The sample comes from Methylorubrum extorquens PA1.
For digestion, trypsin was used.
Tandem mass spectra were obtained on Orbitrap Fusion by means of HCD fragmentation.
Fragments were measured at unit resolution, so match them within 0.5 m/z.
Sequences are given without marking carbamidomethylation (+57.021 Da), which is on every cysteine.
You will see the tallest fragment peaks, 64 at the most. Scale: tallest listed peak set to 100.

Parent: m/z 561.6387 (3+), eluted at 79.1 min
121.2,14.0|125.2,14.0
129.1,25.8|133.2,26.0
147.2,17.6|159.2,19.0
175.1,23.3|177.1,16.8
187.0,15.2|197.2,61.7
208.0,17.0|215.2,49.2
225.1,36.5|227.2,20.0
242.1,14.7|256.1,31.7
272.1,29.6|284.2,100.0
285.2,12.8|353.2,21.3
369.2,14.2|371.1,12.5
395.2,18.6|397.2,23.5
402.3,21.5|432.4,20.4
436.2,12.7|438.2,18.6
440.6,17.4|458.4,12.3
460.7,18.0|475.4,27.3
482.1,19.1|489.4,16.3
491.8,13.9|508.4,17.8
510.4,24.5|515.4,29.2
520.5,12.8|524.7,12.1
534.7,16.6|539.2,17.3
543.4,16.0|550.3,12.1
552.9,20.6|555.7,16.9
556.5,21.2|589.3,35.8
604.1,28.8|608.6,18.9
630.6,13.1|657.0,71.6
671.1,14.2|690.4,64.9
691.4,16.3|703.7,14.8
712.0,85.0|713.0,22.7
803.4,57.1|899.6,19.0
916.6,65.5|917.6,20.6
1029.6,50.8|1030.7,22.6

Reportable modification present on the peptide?
No, nothing to report.

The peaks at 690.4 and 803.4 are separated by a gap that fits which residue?
The gap amounts to 113.0; the matching residue is leucine or isoleucine (L/I) at residue mass 113.1.

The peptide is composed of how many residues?
13 residues.

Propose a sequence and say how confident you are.
EIQPWILLTNYHR
Probability correct: 99%

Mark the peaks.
{"712.0": "y11-H2O^2+", "657.0": "y10^2+", "916.6": "y7", "690.4": "y5", "803.4": "y6", "1029.6": "y8", "215.2": "a2", "225.1": "b2-H2O", "589.3": "y4", "515.4": "y8^2+", "175.1": "y1", "1030.7": "y8 iso1", "402.3": "y6^2+", "353.2": "b3-H2O", "917.6": "y7 iso1", "159.2": "immonium W", "608.6": "y9^2+", "555.7": "parent-H2O^3+", "691.4": "y5 iso1", "371.1": "b3"}

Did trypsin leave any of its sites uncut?
No missed sites.